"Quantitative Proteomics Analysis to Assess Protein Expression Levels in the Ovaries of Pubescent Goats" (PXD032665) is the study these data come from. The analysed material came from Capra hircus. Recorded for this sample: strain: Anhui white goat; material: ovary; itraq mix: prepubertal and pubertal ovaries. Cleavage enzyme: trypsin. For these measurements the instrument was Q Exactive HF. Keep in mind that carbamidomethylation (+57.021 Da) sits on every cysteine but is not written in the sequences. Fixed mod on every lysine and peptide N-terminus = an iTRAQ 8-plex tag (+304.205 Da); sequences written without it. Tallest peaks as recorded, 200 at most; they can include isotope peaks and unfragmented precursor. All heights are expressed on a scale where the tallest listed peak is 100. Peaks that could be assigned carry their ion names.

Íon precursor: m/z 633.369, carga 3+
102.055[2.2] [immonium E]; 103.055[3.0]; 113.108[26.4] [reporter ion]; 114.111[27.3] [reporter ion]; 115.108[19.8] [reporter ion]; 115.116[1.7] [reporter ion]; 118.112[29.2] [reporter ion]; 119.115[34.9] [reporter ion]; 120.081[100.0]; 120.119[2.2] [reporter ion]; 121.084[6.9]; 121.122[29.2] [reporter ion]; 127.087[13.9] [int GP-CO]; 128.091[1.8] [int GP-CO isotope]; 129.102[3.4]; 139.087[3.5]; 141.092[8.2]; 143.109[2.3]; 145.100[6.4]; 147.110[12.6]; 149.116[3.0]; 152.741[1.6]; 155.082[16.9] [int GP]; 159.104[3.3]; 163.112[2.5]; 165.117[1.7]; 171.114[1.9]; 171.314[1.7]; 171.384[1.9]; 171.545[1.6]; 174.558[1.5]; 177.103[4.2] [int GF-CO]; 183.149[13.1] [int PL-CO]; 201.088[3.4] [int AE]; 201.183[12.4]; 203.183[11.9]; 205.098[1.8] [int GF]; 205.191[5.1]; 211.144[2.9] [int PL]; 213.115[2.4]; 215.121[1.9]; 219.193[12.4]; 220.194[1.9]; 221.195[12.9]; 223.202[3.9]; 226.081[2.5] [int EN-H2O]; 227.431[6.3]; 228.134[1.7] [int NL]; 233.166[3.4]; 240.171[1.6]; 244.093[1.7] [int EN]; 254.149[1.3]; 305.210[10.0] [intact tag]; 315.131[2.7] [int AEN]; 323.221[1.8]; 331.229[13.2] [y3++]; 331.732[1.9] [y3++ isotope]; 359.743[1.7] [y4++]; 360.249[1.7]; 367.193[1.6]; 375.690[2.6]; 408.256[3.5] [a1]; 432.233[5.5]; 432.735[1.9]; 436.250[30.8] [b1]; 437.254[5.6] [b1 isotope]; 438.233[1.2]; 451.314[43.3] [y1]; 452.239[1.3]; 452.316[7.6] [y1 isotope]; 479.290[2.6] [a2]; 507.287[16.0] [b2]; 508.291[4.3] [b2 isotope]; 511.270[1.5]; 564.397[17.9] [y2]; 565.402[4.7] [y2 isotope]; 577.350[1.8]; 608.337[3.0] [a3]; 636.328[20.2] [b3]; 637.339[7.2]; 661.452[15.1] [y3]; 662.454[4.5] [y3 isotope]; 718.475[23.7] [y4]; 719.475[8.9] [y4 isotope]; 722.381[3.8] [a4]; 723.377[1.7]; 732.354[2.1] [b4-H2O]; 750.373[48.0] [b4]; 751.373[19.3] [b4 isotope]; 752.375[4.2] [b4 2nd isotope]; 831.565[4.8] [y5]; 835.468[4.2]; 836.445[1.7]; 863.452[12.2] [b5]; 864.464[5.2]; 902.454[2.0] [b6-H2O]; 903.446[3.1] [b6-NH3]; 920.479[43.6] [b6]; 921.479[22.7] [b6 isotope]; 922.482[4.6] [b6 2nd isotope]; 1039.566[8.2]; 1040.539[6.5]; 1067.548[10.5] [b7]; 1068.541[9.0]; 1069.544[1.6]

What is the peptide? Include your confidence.
  MAENLGFLGPLK | 0.99

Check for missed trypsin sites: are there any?
None present.